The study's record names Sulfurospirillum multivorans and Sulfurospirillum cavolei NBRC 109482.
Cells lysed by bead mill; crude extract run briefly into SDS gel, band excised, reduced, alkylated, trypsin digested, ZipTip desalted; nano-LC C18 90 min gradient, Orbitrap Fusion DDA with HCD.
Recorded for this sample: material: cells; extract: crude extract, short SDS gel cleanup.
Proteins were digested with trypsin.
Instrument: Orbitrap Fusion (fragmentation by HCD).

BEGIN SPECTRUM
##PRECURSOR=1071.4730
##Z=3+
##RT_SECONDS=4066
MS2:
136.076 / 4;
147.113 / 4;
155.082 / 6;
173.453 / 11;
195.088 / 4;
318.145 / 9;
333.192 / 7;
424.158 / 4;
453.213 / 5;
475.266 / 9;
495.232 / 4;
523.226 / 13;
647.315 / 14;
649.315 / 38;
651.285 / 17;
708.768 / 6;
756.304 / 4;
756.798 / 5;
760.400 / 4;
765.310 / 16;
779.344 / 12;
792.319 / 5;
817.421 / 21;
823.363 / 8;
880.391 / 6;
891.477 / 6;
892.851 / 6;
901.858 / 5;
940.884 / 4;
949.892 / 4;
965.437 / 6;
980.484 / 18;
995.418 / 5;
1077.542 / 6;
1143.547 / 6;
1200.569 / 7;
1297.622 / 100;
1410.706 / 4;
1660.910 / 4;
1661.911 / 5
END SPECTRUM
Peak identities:
- 136.076: Imm-Y
- 147.113: y(1)
- 155.082: internal-PG
- 195.088: b(2)
- 318.145: internal-PGY
- 333.192: y(2)
- 424.158: b(4)
- 475.266: y(4)
- 495.232: a(5)
- 523.226: b(5)
- 647.315: y(6)
- 649.315: y(12)^2
- 651.285: b(6)
- 708.768: b(13)^2
- 756.304: b(14)-H2O^2
- 756.798: b(14)-NH3^2
- 760.400: y(7)
- 765.310: b(14)^2
- 779.344: b(8)
- 792.319: b(15)-NH3^2
- 817.421: y(8)
- 880.391: b(9)
- 892.851: b(17)-H2O^2
- 901.858: b(17)^2
- 949.892: b(18)-NH3^2
- 980.484: y(9)
- 995.418: b(10)
- 1143.547: y(10)
- 1200.569: y(11)
- 1297.622: y(12)
- 1410.706: y(13)
Peptide call: GHDNVQGATDM(ox)C(cam)NLADSLPGYYGLGDAAWK
Probability correct: 99%
Elemental formula: C137H202N38O48S2
Bonds covered: 20 of 29
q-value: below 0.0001
Protein match: Formate dehydrogenase, catalytic subunit alpha FdhA (fdhA3, A0AA86AQU3)
Position in protein: 382-411
Taxon: Sulfurospirillum multivorans
Precursor neutral mass: 3211.397 Da